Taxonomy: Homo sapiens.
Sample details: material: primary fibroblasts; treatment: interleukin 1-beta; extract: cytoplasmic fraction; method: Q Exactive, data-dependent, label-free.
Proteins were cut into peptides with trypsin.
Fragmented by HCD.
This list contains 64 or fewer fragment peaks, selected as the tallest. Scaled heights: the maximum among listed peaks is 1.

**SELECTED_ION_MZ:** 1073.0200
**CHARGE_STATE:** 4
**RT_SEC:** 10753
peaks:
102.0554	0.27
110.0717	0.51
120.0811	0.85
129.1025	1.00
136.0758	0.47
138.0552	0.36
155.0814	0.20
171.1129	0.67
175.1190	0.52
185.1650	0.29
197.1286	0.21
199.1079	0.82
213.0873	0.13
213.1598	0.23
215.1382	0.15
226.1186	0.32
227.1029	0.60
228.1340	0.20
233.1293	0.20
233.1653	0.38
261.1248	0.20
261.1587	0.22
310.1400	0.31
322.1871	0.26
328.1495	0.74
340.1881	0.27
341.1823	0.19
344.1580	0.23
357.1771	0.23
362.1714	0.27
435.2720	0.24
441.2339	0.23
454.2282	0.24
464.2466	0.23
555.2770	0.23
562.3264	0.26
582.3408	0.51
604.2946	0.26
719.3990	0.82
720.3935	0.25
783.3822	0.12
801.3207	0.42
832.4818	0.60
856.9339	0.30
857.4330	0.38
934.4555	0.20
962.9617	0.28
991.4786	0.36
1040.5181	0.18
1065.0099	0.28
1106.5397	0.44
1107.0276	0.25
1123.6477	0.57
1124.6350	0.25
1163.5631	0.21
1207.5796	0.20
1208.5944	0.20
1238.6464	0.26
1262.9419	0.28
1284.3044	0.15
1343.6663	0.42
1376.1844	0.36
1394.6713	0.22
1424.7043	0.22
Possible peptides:
1) TPELNLDQFHDKTPYTIM(+15.99)FGPDKC(+57.02)GEDYKLHFIFR (prob. 0.99)
Calculated monoisotopic mass: 4288.0398 Da | Protein: Calnexin (CANX, P27824) | Protein positions: 171-205 | Taxon: Homo sapiens | Neutral mass: 4288.051 Da | Residues the ladder does not order: T1-P2, L6-D7, Q8-M18, P21-D22, K23-D27, Y28-K29
Peak assignments:
175.1190	y1 +R
322.1871	y2 +F
435.2720	y3 +I
582.3408	y4 +F
719.3990	y5 +H
832.4818	y6 +L
1123.6477	y8 +YK
562.3264	y8++
856.9339	y13++
962.9617	y15++ +PD
991.4786	y16++ +G
1065.0099	y17++ +F
199.1079	b2 +TP
328.1495	b3 +E
441.2339	b4 +L
555.2770	b5 +N
783.3822	b7 +LD
310.1400	b3-H2O
1040.5181	b9-H2O
171.1129	a2
155.0814	int. GP
197.1286	int. TI-H2O
213.0873	int. PD
215.1382	int. TI
227.1029	int. PE
228.1340	int. LN
233.1293	int. PY-CO
233.1653	int. FI-CO
261.1248	int. PY
261.1587	int. FI
340.1881	int. PEL
341.1823	int. PDK
344.1580	int. TPY-H2O
357.1771	int. ELN
362.1714	int. TPY
454.2282	int. PELN
102.0554	immonium E
110.0717	immonium H
120.0811	immonium F
136.0758	immonium Y
857.4330	y13++ isotope